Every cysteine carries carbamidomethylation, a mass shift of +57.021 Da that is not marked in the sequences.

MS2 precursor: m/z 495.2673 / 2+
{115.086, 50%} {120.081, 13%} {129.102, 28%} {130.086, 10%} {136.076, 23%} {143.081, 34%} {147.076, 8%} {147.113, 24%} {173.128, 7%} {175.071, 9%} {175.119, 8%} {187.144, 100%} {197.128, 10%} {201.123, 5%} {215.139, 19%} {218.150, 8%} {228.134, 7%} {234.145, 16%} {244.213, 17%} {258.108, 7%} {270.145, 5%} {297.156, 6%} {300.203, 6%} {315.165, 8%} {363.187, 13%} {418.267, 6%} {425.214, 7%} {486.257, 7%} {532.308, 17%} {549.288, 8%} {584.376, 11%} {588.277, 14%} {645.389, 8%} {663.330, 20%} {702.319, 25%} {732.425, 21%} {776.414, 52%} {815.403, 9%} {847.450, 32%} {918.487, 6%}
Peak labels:
mz,ion
147.113,y1+
218.150,y2+
418.267,y4+
532.308,y5+
645.389,y6+
732.425,y7+
847.450,y8+
918.487,y9+
143.081,b2+
258.108,b3+
129.102,y1-H2O+
130.086,y1-NH3+
201.123,y2-NH3+
115.086,a2+
486.257,parent-H2O++
297.156,int SIN-H2O
315.165,int SIN
Peptide: AADSINSLAK
Certainty: almost certain, 99%
Calculated mass: 988.5189 Da | Mass error: +1.1 ppm | Backbone bonds with an ion: 8 of 9 | Organism: Entamoeba histolytica | Precursor neutral mass: 988.520 Da | Order not fixed by the main ion series: S7-L8
Likely co-fragmented peptide: SSLNYYSR, charge 2, m/z 495.24; its peaks: b2+ 175.071, y1+ 175.119, y3+ 425.214, y4+ 588.277, y5+ 702.319, y6+ 815.403

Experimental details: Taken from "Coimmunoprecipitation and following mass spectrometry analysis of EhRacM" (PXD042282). Species sampled: Entamoeba histolytica HM-1:IMSS. Sample conditions: strain: HM-1:IMSS; material: trophozoites; genotype: empty vector (pEhEx-HA mock); treatment: DSP crosslinking; medium: BIS medium; extract: anti-HA co-immunoprecipitation eluate. Protease for the digest: trypsin. Spectrometer: Orbitrap Fusion Lumos.